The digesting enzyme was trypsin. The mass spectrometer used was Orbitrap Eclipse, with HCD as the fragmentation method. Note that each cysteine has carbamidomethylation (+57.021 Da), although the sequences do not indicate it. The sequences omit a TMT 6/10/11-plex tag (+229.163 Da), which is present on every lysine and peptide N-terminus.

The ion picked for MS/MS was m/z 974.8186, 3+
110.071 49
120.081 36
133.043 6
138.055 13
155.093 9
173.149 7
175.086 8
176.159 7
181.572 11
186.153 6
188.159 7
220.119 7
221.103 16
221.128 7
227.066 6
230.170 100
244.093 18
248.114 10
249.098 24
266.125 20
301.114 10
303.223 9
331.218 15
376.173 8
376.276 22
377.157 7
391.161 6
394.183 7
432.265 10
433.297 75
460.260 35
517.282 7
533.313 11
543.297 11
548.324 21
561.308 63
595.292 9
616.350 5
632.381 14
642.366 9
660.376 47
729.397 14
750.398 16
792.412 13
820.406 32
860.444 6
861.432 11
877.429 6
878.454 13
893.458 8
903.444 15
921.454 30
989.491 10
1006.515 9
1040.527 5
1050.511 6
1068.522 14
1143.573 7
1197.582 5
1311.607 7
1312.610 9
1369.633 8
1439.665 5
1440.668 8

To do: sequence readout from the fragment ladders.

Precursor: m/z 974.8186; charge: 3+; neutral mass: 2921.434 Da.

y series from the C-terminal end, starting value H2O + H+ (19.018):
y1 376.276: +357.258 = K(+229.16)
y2 433.297: +57.021 = G
y3 548.324: +115.027 = D
y? 750.398: +202.074 = a gap (could be A + M, or D + S, in either order)
y? 878.454: +128.056 = Q
y? 1006.515: +128.061 = Q
y? 1143.573: +137.058 = H
Difference between MH+ and the last y ion: 1778.87 = a gap, not read here

b series, read from the N-terminus, beginning at a proton (1.007):
b1 331.218: +330.211 = T with the terminal +229.16
b2 460.260: +129.042 = E
b3 561.308: +101.048 = T
b4 660.376: +99.068 = V
b5 820.406: +160.030 = C(+57.02)
b6 921.454: +101.048 = T
b7 1068.522: +147.068 = F
b9 1311.607: +243.085 = a gap (could be D + Q, or E + N, or G + W, in either order)
b? 1439.665: +128.058 = a gap (could be Q, or A + G, in either order)

Across the two ladders, b 1439.665 to the complement of y 1143.573: 340.21 = a gap, not read here

Together the steps give TETVCTF<243.085><128.058><340.21>HQQ<202.074>DGK, with each open stretch written as its mass.

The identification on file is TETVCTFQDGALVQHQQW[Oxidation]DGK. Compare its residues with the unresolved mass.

243.085 = QD (calculated 243.086)
128.058 = GA (calculated 128.059)
340.21 = LVQ (calculated 340.211)
202.074 = W[Oxidation] (calculated 202.074)
The whole peptide comes to 2921.438 Da, against 2921.434 measured.

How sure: 0.90
Peak identities:
ion	m/z
immonium H	110.071
immonium F	120.081
immonium C(cam)	133.043
intact tag	230.170
internal QD	244.093
internal QH	266.125
internal QDG	301.114
a1	303.223
b1	331.218
y1	376.276
internal FQD	391.161
internal QHQ	394.183
a2	432.265
y2	433.297
b2	460.260
a3	533.313
b3-H2O	543.297
y3	548.324
b3	561.308
a4	632.381
b4-H2O	642.366
b4	660.376
y4	750.398
a5	792.412
b5	820.406
y5-H2O	860.444
y5-NH3	861.432
y5	878.454
a6	893.458
b6-H2O	903.444
b6	921.454
y6-NH3	989.491
y6	1006.515
a7	1040.527
b7-H2O	1050.511
b7	1068.522
y7	1143.573
b9	1311.607
b9 13C	1312.610
b11	1439.665
b11 13C	1440.668